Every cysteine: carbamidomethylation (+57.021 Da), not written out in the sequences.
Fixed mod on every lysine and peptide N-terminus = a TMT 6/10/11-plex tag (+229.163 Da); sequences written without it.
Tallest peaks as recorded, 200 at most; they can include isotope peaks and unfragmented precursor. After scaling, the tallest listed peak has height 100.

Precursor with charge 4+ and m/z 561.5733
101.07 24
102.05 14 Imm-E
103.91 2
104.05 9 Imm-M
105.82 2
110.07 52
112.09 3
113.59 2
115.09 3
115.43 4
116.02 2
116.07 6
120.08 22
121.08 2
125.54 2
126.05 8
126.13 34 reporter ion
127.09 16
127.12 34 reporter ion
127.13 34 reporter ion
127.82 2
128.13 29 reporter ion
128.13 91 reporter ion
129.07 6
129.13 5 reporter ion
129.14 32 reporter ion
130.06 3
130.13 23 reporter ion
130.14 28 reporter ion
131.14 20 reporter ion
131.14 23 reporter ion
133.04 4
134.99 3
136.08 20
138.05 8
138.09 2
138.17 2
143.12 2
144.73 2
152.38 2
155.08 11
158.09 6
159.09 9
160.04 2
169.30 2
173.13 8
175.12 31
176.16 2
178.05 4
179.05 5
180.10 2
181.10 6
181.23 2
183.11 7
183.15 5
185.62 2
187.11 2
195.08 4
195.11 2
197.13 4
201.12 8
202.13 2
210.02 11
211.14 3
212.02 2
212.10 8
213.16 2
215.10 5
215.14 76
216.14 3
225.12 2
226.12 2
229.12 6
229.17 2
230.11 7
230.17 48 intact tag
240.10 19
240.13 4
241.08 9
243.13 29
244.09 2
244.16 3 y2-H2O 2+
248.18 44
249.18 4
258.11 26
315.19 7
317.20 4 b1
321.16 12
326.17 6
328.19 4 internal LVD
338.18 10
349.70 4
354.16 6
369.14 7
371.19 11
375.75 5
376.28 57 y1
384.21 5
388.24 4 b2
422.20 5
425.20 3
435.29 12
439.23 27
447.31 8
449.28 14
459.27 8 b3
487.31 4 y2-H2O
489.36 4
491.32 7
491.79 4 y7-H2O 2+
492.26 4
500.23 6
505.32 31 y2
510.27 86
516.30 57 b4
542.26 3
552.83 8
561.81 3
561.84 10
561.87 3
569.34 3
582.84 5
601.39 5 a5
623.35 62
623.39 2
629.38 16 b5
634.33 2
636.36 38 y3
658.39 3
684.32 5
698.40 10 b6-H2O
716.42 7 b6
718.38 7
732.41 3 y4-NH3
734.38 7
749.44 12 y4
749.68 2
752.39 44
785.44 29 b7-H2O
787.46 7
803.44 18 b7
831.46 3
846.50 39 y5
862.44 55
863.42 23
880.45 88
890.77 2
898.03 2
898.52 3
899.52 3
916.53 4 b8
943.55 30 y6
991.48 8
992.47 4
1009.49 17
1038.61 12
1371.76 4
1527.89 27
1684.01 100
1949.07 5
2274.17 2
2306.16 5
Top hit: SAAGLSSLVDLGPPLMEK (0.99)
Monoisotopic mass: 2242.2649 Da | Precursor error: -0.3 ppm | Share of listed intensity explained: 37% | Backbone bonds with an ion: 14 of 17 | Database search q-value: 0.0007 | Protein: Sickle tail protein homolog (KIAA1217, Q5T5P2) | Location: 526-543 | Measured neutral mass: 2242.264 Da | Order taken from the database: V9-G12

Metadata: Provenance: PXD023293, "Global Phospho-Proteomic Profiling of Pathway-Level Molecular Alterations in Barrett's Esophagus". The sample was obtained from Homo sapiens. Sample details: material: esophageal biopsy; multiplexed: Barrett's esophagus, paired adjacent normal and non-Barrett's control biopsies. Proteolysis was carried out with trypsin. The measurements were made on Q Exactive HF-X. The peak lists were processed by MaxQuant, which moves fragments of known charge to their 1+ m/z.